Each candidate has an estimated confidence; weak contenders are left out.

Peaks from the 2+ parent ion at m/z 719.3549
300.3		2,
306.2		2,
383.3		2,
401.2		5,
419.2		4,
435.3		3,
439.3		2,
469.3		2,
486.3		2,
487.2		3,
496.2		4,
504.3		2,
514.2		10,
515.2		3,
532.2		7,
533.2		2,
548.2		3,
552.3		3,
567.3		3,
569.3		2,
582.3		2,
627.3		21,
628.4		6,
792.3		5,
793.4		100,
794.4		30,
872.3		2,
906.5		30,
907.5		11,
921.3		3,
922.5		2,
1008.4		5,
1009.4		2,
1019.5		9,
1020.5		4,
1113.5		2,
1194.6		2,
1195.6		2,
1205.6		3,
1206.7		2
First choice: MTGEILPEYQTR
Reliability: fairly high
Formula: C62H100N16O21S; Bonds covered: 5 of 11; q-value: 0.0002; Organism: Bdellovibrio bacteriovorus; Neutral mass: 1436.695 Da; Stretches of unproven order: M1-T2, G3-E4, P7-E8, Y9-R12
Annotated peaks: 401.2 (b4-H2O), 419.2 (b4), 504.3 (a5), 514.2 (b5-H2O), 532.2 (b5), 533.2 (b5 M+1), 567.3 (y4), 627.3 (b6-H2O), 628.4 (b6-H2O M+1), 793.4 (y6), 794.4 (y6 M+1), 906.5 (y7), 907.5 (y7 M+1), 1019.5 (y8), 1020.5 (y8 M+1), 1205.6 (y10), 1206.7 (y10 M+1)

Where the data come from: Whole cell extracts or sucrose-gradient fractions digested with LysC/trypsin (iST PreOmics kit); nano-LC C18 with DMSO/formic acid gradients; data-dependent positive mode on Q Exactive (HCD) or LTQ Orbitrap Velos (CID); MaxQuant label-free quantification. Conditions of this sample: organism: Bdellovibrio bacteriovorus; material: cells; extract: sucrose gradient top fraction (soluble cytosolic proteins); method: LTQ Orbitrap Velos, CID, 120 min stepped gradient. Enzymatic digestion was performed using trypsin. Ions fragmented via CID. Fragment masses are of low resolution, good to about 0.5 m/z.